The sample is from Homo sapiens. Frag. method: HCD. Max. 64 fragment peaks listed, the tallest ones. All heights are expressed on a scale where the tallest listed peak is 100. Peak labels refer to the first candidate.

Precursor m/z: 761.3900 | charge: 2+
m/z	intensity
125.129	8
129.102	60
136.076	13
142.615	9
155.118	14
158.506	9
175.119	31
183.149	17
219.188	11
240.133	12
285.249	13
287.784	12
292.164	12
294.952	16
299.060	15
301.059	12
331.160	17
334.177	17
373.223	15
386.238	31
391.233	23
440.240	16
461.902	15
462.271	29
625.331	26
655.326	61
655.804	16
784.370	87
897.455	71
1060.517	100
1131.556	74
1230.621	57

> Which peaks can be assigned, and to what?
175.12 (y1+ +R), 440.24 (y4+ +GAH), 655.33 (y6+ +SQ), 784.37 (y7+ +E), 897.46 (y8+ +I), 1060.52 (y9+ +Y), 1131.56 (y10+ +A), 1230.62 (y11+ +V), 292.16 (b2+ +KY), 391.23 (b3+ +V), 462.27 (b4+ +A), 625.33 (b5+ +Y), 373.22 (b3-H2O+), 334.18 (YVA internal), 136.08 (immonium Y)

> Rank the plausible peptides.
KYVAYIESQGAHR, probability 99%

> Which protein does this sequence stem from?
Lysine-specific demethylase 4B (KDM4B, O94953), residues 30 to 42.